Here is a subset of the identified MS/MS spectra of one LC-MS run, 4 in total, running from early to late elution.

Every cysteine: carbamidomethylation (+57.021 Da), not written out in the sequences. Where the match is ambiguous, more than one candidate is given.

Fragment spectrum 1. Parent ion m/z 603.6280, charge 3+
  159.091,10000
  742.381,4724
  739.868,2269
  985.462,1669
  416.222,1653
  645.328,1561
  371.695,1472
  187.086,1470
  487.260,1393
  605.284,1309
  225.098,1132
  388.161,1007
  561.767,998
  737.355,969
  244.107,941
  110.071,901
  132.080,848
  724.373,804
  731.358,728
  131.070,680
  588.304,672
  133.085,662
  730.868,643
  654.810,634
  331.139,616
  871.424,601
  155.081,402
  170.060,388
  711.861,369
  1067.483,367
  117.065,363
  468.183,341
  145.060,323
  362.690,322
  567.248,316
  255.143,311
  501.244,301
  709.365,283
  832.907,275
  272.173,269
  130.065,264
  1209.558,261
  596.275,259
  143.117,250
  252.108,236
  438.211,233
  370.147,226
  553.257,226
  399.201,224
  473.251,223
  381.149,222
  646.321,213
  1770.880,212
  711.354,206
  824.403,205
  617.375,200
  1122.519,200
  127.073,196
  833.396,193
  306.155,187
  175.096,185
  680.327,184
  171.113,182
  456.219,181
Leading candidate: SGWGLVSHNEPGTAGSPR [99%]
Peak identities:
imm. H 110.071
a2 117.065
GL-CO internal 143.117
b2 145.060
PG internal 155.081
imm. W 159.091
GL internal 171.113
SH internal 225.098
GW internal 244.107
HN internal 252.108
y2-NH3 255.143
y2 272.173
b3 331.139
y8-H2O++ 362.690
b4-H2O 370.147
y8++ 371.695
HNE internal 381.149
b4 388.161
y4-NH3 399.201
y4 416.222
VSHN internal 438.211
SHNE internal 468.183
a5 473.251
y5 487.260
b5 501.244
y11-NH3++ 553.257
y11++ 561.767
y6 588.304
y12-H2O++ 596.275
y12++ 605.284
y7 645.328
y13++ 654.810
y14++ 711.354
y8-H2O 724.373
y15-H2O++ 730.868
y15-NH3++ 731.358
y15++ 739.868
y8 742.381
b8 824.403
y16++ 832.907
y9 871.424
y10 985.462
b10 1067.483
y11 1122.519
y12 1209.558

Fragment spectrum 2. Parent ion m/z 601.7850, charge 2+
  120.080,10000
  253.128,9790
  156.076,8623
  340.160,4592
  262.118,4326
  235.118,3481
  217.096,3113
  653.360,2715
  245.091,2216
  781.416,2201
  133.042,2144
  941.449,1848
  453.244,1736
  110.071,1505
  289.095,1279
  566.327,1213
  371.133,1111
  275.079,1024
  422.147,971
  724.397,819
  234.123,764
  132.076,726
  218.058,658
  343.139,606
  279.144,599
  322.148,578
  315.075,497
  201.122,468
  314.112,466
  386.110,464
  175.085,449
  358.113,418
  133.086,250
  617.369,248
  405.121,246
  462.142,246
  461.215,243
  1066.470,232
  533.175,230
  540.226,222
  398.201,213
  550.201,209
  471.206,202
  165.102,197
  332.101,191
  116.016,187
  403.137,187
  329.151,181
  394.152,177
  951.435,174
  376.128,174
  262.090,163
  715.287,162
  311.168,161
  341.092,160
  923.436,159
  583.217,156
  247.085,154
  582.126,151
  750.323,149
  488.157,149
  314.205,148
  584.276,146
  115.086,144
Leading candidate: FNCGASLISPH [99%]
Peak identities:
imm. H 110.071
imm. F 120.080
imm. C(cam) 133.042
y1 156.076
SL internal 201.122
CG internal 218.058
a2 234.123
y2-H2O 235.118
b2-NH3 245.091
NC-CO internal 247.085
y2 253.128
b2 262.118
NC internal 275.079
CGA internal 289.095
SLI internal 314.205
y3-H2O 322.148
NCG internal 332.101
y3 340.160
CGAS internal 376.128
a3 394.152
NCGA internal 403.137
b3-NH3 405.121
b3 422.147
y4 453.244
b4-NH3 462.142
b5-NH3 533.175
b5 550.201
y5 566.327
y6 653.360
y7 724.397
b7 750.323
y8 781.416
y9-H2O 923.436
y9 941.449

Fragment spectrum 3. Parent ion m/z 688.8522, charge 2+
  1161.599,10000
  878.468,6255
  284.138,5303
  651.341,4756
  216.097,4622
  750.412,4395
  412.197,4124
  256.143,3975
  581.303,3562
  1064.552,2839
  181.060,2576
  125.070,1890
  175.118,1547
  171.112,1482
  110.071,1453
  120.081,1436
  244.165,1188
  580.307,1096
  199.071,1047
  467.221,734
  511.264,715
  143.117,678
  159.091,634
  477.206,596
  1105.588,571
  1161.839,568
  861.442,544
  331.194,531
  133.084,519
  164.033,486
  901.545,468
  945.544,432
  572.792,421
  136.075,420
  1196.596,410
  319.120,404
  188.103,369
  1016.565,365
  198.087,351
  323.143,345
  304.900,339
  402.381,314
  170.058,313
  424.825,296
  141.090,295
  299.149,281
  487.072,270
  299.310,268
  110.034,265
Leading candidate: SQPWQVALYER [99%]
Peak identities:
imm. Y 136.075
VA-CO internal 143.117
imm. W 159.091
VA internal 171.112
y1 175.118
a2 188.103
b2-H2O 198.087
b2-NH3 199.071
b2 216.097
PW-CO internal 256.143
PW internal 284.138
QPW internal 412.197
y3 467.221
PWQV internal 511.264
y9-NH3++ 572.792
y4 580.307
y9++ 581.303
y5 651.341
y6 750.412
y7-NH3 861.442
y7 878.468
y8 1064.552
y9 1161.599

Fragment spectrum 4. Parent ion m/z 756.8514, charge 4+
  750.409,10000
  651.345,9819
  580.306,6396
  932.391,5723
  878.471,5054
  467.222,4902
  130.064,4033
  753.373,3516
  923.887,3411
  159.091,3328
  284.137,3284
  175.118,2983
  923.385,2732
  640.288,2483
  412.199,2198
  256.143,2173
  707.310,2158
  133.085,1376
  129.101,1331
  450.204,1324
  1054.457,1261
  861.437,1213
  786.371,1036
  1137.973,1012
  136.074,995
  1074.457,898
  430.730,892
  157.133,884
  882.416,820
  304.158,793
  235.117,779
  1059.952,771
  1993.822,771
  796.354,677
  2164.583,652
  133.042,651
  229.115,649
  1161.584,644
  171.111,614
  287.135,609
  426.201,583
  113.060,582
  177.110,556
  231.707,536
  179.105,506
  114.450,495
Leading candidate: [Gln->pyro-Glu]-QDGDKLLEGDECAPHSQPWQVALYER [90%]
Peak identities:
imm. C(cam) 133.042
imm. Y 136.074
imm. W 159.091
VA internal 171.111
y1 175.118
PH internal 235.117
PW-CO internal 256.143
PW internal 284.137
y2-NH3 287.135
y2 304.158
QPW internal 412.199
y7-H2O++ 430.730
y3-NH3 450.204
y3 467.222
y4 580.306
b6 640.288
y5 651.345
y6 750.409
b7 753.373
y7-NH3 861.437
y7 878.471
b8 882.416
b17-H2O++ 923.385
b17-NH3++ 923.887
b17++ 932.391
b10 1054.457
b20++ 1137.973
y9 1161.584

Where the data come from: The sample derives from Homo sapiens. Development of a multiplex selected reaction monitoring assay for 15 human tissue kallikreins using synthetic heavy-labeled peptides. Performance was tested on several mass spectrometers and on seminal plasma, sweat and cervico-vaginal fluid. Fragmentation was carried out by HCD.